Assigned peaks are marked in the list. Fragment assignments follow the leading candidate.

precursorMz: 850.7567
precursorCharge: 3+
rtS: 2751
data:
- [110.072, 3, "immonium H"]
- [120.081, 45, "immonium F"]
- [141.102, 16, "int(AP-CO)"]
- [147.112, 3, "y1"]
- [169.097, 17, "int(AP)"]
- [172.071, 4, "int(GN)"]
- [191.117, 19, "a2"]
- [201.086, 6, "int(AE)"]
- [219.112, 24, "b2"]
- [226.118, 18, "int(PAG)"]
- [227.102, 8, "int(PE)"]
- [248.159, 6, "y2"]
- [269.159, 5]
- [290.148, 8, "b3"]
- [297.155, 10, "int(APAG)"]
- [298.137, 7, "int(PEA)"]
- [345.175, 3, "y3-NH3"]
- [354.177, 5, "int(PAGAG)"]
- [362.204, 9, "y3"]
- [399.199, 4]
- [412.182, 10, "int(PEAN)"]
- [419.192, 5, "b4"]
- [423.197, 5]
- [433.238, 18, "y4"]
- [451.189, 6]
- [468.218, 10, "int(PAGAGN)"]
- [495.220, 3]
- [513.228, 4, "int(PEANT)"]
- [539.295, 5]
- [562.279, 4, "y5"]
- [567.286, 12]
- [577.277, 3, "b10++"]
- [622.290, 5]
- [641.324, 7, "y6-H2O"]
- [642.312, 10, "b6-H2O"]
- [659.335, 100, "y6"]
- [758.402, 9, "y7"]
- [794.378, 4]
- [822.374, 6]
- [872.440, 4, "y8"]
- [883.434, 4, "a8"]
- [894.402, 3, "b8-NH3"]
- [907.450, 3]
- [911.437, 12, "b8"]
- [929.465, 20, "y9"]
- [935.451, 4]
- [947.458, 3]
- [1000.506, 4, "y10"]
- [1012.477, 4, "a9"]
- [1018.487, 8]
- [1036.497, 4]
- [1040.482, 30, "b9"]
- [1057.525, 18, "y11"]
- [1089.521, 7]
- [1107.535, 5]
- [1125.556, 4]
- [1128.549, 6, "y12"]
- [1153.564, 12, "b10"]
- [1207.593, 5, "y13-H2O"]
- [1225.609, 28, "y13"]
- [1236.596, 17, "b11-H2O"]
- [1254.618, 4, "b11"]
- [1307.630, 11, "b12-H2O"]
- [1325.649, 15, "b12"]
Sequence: FAAELQNHEITAPAGAGNVPEANTK
Confidence: 99%
Modifications: none
Elemental formula: C110H172N32O38
Calculated monoisotopic mass: 2549.2510 Da
Precursor mass error: -1.1 ppm
Matched intensity: 86%
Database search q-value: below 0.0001
Precursor neutral mass: 2549.248 Da
Residues the ladder does not order: F1-A2, L5-H8

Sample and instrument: Sample conditions: material: cell pellet. For digestion, trypsin was used. Instrument used: Q Exactive.